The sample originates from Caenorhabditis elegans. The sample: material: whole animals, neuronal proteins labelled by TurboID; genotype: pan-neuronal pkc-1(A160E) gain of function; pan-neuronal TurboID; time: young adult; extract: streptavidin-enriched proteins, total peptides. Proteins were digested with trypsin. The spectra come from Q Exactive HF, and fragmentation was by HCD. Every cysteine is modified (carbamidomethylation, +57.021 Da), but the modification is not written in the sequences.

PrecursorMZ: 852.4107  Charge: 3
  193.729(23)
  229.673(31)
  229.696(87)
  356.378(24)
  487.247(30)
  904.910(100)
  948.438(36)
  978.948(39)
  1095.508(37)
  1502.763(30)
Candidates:
- TGTNLLFPQCSQIFCTFHERV - 0.60
Precursor neutral mass: 2554.210 Da
Fragment annotation:
ion	m/z
y7	948.438
y8	1095.508
y14^2	904.910
b5	487.247